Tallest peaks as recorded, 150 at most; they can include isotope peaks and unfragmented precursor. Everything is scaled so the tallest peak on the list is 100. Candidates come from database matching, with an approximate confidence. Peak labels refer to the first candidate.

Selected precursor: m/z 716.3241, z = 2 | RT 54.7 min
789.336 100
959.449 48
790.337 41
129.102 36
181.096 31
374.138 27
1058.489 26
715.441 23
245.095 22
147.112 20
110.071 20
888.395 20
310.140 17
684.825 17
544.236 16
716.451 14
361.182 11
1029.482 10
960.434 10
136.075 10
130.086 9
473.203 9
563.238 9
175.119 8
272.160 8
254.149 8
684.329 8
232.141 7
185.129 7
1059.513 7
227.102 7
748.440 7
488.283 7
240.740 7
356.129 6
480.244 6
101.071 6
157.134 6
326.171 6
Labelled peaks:
ion	m/z
y1	175.12
b2-64	181.10
int. PE	227.10
y2	232.14
b2	245.10
b3-64	310.14
int. PEV	326.17
b3-18	356.13
y3	361.18
b3	374.14
b4	473.20
b5-64	480.24
b5	544.24
y5	563.24
prec-64^2	684.33
y7	789.34
y7 13C	790.34
y8	888.40
y9	959.45
y10	1058.49
Proposed peptide: M[+15.9949]PEVAVPESDEGR (confident, 99%)
Formula: C58H94N16O24S
Cleavages seen: 9 of 12
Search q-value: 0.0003
Neutral mass: 1430.634 Da
Order taken from the database: M1-P2, P7-E8, S9-D10

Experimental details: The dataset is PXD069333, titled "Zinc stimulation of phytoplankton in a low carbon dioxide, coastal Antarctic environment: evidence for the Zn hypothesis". Recorded for this sample: organism: marine phytoplankton community (marine metagenome); material: seawater particulate biomass on GFF filter; setting: coastal Antarctic surface ocean, shipboard incubation; treatment: iron + zinc. Protease for the digest: trypsin. The peptides were measured on Orbitrap Fusion.